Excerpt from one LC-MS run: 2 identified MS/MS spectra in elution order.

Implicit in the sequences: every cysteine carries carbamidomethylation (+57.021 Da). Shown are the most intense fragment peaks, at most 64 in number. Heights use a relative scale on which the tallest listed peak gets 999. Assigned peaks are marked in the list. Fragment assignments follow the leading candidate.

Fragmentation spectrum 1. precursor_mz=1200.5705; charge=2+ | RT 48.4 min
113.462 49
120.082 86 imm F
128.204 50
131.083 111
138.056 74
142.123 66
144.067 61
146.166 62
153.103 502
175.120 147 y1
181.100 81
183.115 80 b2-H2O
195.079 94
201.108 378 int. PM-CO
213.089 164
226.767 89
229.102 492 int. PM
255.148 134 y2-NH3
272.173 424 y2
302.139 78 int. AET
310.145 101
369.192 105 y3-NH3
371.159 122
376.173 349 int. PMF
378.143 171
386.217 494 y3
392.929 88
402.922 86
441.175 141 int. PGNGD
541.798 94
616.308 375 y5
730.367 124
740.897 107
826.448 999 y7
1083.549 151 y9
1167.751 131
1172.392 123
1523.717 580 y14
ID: LSAETPMFPGNGDEQPLTENPR (0.90)
Formula: C102H158N28O37S | Neutral mass: 2399.126 Da | Residues whose order the peaks leave open: L1-F8, P9-D13, E14-Q15, P16-L17, T18-E19

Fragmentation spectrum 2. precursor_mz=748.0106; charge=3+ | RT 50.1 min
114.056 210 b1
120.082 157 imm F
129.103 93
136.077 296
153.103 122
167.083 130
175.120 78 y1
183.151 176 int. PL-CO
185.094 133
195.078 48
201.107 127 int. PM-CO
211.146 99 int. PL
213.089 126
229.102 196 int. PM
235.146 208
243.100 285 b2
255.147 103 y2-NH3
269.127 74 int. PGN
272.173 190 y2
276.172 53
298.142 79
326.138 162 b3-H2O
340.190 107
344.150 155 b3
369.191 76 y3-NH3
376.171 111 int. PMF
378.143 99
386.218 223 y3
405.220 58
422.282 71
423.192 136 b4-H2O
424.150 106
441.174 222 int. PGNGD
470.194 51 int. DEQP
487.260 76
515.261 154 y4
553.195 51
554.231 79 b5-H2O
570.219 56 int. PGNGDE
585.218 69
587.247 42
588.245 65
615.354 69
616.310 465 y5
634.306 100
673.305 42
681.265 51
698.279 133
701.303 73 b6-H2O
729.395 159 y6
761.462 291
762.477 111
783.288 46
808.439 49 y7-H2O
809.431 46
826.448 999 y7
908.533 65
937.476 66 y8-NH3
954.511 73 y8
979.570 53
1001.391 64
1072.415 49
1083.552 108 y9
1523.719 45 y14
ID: [Acetyl]-AETPMFPGNGDEQPLTENPR (0.99)
Formula: C95H144N26O35S | Neutral mass: 2241.010 Da | Residues whose order the peaks leave open: P4-F6, P7-D11

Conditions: Sample origin: Homo sapiens. Fragmentation by HCD.